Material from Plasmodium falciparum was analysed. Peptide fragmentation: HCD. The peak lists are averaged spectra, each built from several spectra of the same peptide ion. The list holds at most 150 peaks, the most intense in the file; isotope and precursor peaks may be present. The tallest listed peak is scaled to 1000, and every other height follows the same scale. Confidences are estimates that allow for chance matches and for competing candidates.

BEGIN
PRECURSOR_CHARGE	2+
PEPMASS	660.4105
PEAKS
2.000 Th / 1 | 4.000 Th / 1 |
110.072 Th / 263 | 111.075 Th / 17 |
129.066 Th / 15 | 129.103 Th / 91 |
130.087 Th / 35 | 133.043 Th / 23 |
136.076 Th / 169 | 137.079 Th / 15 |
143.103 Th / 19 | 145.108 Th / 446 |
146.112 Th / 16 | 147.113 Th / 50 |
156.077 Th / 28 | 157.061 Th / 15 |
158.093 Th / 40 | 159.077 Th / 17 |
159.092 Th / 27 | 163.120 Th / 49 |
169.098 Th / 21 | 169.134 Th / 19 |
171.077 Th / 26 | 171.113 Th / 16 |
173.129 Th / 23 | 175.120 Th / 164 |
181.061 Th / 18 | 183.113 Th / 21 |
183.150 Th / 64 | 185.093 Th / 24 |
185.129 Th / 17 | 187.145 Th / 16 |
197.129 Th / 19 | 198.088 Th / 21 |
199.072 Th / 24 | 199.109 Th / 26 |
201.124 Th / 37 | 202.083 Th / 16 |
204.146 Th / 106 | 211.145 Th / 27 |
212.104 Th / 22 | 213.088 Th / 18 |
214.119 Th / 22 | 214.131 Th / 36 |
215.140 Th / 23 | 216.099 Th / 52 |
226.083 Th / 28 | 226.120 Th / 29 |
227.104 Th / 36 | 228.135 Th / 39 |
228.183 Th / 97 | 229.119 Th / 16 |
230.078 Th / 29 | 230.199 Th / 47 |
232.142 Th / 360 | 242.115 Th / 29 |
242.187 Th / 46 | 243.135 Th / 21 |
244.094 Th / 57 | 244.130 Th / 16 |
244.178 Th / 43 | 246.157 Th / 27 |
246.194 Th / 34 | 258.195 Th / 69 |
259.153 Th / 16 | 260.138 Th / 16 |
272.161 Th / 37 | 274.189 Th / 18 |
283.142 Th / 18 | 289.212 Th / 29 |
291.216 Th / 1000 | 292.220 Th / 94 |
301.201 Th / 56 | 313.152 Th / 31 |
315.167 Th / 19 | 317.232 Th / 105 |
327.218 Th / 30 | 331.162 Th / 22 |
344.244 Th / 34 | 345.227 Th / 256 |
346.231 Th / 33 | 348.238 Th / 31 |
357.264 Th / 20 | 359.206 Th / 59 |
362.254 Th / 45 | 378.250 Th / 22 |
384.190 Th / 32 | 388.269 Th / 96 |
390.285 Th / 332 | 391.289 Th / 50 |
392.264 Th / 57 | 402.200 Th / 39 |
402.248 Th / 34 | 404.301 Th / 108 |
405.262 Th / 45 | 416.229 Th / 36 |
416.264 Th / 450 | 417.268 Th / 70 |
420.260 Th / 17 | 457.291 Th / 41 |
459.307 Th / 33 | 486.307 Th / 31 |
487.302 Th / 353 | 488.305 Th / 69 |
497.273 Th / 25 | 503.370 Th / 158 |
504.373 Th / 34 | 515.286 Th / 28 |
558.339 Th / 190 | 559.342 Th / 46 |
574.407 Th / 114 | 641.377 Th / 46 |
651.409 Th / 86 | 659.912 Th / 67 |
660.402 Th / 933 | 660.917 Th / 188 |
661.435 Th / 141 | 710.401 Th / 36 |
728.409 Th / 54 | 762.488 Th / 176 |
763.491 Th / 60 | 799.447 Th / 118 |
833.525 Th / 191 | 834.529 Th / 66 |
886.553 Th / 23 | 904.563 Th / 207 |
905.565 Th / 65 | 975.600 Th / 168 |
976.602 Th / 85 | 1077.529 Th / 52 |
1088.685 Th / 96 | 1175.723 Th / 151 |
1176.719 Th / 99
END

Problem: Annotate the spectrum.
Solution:
y1 +K(itraq4) 291.22
y2 +V 390.29
y3 +L 503.37
y4 +A 574.41
y6 +TS 762.49
y7 +A 833.53
y8 +A 904.56
y9 +A 975.60
y10 +I 1088.69
b1 +(itraq4)-S 232.14
b2 +I 345.23
b3 +A 416.26
b4 +A 487.30
b5 +A 558.34
y1-NH3 274.19
y8-H2O 886.55
b2-H2O 327.22
b6-H2O 641.38
b7-H2O 728.41
b8-H2O 799.45
a1 204.15
a2 317.23
a3 388.27
a4 459.31
precursor-H2O++ 651.41
SA internal 159.08
IA internal 185.13
AAA internal 214.12
AAT-H2O internal 226.12
AAT internal 244.13
SAL internal 272.16
AAAT internal 315.17
AATS internal 331.16
cleaved tag 145.11
cleaved tag isotope 146.11
y1 isotope 292.22
b2 isotope 346.23
y2 isotope 391.29
b3 isotope 417.27
b4 isotope 488.31
y3 isotope 504.37
b5 isotope 559.34
y6 isotope 763.49
y7 isotope 834.53
y8 isotope 905.57
y9 isotope 976.60

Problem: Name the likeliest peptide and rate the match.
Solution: (itraq4)-SIAAATSALVK(itraq4)
Est. probability: 0.99